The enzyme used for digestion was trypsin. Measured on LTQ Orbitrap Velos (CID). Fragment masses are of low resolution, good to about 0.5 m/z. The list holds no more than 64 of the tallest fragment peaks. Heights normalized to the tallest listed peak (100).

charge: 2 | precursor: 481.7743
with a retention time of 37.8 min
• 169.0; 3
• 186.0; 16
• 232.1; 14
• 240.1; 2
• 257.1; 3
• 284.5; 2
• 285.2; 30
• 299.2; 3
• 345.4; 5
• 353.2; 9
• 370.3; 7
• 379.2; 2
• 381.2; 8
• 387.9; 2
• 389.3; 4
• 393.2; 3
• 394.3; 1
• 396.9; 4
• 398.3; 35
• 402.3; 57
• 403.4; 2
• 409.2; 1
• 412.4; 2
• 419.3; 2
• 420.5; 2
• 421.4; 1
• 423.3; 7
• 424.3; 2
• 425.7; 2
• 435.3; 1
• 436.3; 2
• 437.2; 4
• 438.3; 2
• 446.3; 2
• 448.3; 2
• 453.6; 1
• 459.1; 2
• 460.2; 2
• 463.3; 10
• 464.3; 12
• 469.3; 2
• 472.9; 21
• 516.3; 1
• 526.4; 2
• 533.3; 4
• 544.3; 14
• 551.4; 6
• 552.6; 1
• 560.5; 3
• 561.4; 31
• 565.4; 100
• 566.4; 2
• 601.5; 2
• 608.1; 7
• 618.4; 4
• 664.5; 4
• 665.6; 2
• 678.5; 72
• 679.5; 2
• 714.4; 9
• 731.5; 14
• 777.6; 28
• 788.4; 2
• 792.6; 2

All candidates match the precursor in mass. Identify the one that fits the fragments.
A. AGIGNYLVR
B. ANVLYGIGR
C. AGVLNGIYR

B
Matched b and y ion counts: 4 for A, 15 for B and 2 for C.

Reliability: firm
Peak identities: 169.0 -> b2-NH3 | 186.0 -> b2 | 232.1 -> y2 | 257.1 -> a3 | 285.2 -> b3 | 345.4 -> y3 | 370.3 -> a4 | 381.2 -> b4-NH3 | 389.3 -> y7 2+ | 398.3 -> b4 | 402.3 -> y4 | 403.4 -> y4 iso1 | 446.3 -> y8 2+ | 472.9 -> p-H2O 2+ | 533.3 -> a5 | 544.3 -> b5-NH3 | 561.4 -> b5 | 565.4 -> y5 | 566.4 -> y5 iso1 | 618.4 -> b6 | 678.5 -> y6 | 679.5 -> y6 iso1 | 714.4 -> b7-NH3 | 731.5 -> b7 | 777.6 -> y7